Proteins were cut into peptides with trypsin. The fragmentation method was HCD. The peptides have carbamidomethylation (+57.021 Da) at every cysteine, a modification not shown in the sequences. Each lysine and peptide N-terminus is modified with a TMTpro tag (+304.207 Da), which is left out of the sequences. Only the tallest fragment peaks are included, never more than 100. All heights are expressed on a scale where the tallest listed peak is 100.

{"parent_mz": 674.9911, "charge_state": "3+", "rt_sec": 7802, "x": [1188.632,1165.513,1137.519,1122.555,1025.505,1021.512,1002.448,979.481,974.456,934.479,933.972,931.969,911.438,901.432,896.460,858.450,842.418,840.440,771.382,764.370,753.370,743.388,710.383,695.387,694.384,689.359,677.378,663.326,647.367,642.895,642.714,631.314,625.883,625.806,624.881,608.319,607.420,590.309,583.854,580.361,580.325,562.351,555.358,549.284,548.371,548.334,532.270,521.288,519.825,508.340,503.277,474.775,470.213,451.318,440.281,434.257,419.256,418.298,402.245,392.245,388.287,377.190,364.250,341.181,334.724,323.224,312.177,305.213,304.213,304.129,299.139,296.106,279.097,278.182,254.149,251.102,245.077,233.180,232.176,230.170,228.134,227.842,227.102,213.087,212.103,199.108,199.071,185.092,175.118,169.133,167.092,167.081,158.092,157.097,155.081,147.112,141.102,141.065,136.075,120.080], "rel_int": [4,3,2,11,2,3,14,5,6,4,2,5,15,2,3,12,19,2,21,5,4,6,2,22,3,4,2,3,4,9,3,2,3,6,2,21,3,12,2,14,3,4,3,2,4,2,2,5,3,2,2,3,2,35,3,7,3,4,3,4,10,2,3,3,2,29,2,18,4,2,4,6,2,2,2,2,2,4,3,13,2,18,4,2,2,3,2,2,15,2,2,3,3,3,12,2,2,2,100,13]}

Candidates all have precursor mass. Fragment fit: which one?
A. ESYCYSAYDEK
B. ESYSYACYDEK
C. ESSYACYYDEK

C.

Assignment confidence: firm, 99%
Ions assigned: imm(Y) (136.075), internal DE (245.077), internal SY (251.102), internal YD (279.097), intact tag (305.213), b1 (434.257), y1 (451.318), b2-H2O (503.277), b2 (521.288), y2-H2O (562.351), a3 (580.325), y2 (580.361), b3-H2O (590.309), b3 (608.319), y3-H2O (677.378), y3 (695.387), a4 (743.388), b4-H2O (753.370), b4 (771.382), y4-H2O (840.440), b5 (842.418), y4 (858.450), a6 (974.456), b6 (1002.448), y5 (1021.512), a7 (1137.519), b7 (1165.513)